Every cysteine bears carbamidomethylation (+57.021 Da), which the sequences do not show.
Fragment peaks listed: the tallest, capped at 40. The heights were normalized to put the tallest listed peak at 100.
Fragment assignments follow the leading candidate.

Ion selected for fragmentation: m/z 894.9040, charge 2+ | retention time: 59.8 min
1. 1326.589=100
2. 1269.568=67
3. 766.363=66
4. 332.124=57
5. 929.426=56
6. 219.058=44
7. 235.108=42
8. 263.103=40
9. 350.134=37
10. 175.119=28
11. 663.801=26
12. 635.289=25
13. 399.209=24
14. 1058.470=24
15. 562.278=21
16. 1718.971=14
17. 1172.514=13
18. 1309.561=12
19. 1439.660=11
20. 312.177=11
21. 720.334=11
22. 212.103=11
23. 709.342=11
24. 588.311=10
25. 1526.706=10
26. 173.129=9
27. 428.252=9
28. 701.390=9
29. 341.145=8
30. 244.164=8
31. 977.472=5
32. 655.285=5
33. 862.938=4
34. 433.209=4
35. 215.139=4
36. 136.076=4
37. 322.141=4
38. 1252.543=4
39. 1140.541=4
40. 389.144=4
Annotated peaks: 175.119 y1, 312.177 y2, 399.209 y3, 562.278 y4, 709.342 y5, 766.363 y6, 929.426 y7, 1058.470 y8, 1172.514 y9, 1269.568 y10, 635.289 y10++, 1326.589 y11, 663.801 y11++, 1439.660 y12, 720.334 y12++, 1526.706 y13, 263.103 b2, 350.134 b3, 1252.543 y10-NH3, 1309.561 y11-NH3, 655.285 y11-NH3++, 332.124 b3-H2O, 235.108 a2, 322.141 a3, 212.103 PN internal, 341.145 PNE internal, 136.076 immonium Y
Candidates:
* DFSLGPNEYGFYSHR (very strong)
Molecular formula: C82H109N21O25
Matched intensity: 85%
Cleavages seen: 13 of 14
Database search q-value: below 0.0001
Protein match: alpha-glucosidase (CD98hc, A0A0B4KGE4)
Observed mass: 1787.793 Da
Order not shown by the fragments: D1-F2
Likely also present: EAFNNAYM[Oxidation]ELGGLGER, 2+, precursor 893.91. Ions: 588.311 y6, 701.390 y7, 977.472 y9, 1140.541 y10

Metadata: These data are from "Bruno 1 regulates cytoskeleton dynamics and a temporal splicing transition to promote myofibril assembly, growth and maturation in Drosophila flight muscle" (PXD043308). Sample origin: Drosophila melanogaster. Digest: trypsin. Fragmentation was carried out by HCD, with Q Exactive HF as the instrument.